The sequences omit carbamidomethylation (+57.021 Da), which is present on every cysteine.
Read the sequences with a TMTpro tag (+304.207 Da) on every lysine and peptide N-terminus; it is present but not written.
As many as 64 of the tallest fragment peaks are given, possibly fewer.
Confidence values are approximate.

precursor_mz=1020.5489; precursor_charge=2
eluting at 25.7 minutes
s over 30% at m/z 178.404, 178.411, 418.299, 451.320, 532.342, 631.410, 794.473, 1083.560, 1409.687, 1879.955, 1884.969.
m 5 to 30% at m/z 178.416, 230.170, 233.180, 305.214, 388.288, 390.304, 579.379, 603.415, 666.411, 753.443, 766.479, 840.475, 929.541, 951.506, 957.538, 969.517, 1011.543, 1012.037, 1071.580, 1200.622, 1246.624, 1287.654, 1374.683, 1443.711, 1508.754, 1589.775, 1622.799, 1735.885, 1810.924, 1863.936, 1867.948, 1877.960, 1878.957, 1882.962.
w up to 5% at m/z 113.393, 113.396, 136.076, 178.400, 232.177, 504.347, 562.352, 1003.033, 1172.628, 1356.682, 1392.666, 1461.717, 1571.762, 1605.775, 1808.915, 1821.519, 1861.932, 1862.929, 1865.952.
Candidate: INVYYNESSSQK (high)
Modified residues: only the fixed ones
Molecular formula: C78[13C]14H144N18[15N]4O29
Error: +0.6 ppm
Bond coverage: 11 of 11
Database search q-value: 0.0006
Source protein: Tubulin beta-6 chain (TUBB6, Q9BUF5)
Position in protein: 47-58
Taxon: Homo sapiens
Observed mass: 2039.083 Da
Order not fixed by the main ion series: none
Fragment matches: imm. Y 136.08; whole tag 305.21; a1 390.30; b1 418.30; y1 451.32; a2 504.35; b2 532.34; y2-NH3 562.35; y2 579.38; a3 603.42; b3 631.41; y3 666.41; y4 753.44; a4 766.48; b4 794.47; y5 840.48; a5 929.54; y6-H2O 951.51; b5 957.54; y6 969.52; parent-H2O^2 1011.54; parent-NH3^2 1012.04; b6 1071.58; y7 1083.56; a7 1172.63; b7 1200.62; y8 1246.62; b8 1287.65; b9-H2O 1356.68; b9 1374.68; y9-NH3 1392.67; y9 1409.69; b10-H2O 1443.71; b10 1461.72; y10 1508.75; b11-H2O 1571.76; b11 1589.78; y11-NH3 1605.78; y11 1622.80

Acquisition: Organism(s): Homo sapiens. HCT116 NP-40 lysates treated 30 min with 1 mM metabolite or water, heated 48-58 °C, soluble fraction pooled, SP3 trypsin/LysC digestion, TMTpro labelling, basic RP fractionation (12 fractions), nanoLC-MS/MS on Orbitrap Fusion Lumos, HCD MS2. Sample conditions: strain: HCT116; material: cell lysate; extract: soluble fraction after 48-58 °C heat gradient; multiplexed treatments: water control, O-acetyl-ADP-ribose, ADP-ribose, nicotinamide, NAD, AMP (1 mM each). Proteolysis: trypsin. The instrument was Orbitrap Fusion Lumos, and the fragmentation method was HCD.